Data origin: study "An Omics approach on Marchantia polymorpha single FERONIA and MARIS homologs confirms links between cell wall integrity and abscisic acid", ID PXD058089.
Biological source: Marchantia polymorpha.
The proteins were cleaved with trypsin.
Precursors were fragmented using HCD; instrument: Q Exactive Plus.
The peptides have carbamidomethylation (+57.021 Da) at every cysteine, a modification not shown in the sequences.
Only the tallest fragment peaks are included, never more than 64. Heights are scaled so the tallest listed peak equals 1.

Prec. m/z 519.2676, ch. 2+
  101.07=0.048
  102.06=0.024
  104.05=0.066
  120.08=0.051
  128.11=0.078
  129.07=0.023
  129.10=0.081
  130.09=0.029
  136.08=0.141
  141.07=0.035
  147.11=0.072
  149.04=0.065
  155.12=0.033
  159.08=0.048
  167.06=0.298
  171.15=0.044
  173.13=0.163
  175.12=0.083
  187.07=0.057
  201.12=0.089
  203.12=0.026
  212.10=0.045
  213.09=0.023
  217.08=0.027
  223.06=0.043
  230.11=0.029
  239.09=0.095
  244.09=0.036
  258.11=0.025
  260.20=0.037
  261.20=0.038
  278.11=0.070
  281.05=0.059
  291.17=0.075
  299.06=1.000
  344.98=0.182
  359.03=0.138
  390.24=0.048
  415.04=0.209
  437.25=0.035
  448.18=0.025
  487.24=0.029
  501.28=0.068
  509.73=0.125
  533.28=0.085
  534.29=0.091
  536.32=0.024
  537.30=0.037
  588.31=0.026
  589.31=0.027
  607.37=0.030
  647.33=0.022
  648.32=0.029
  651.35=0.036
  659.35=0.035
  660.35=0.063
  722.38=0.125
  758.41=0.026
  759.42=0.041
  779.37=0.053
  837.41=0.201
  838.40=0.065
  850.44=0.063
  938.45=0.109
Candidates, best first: {"VTDANFVGSK": "99%"}
PTMs: none
Calculated mass: 1036.5189 Da
Precursor error: +1.7 ppm
Protein match: Lipoxygenase domain-containing protein (AXG93_312s1140, A0A176W6R5)
Position in protein: 261-270
Neutral mass: 1036.521 Da
Residues the ladder does not order: G8-S9
Matched peaks: 837.41 y8 | 173.13 a2 | 722.38 y7 | 938.45 y9 | 201.12 b2 | 129.10 y1-H2O | 291.17 y3 | 147.11 y1 | 120.08 F immonium | 390.24 y4 | 537.30 y5 | 651.35 y6 | 130.09 y1-NH3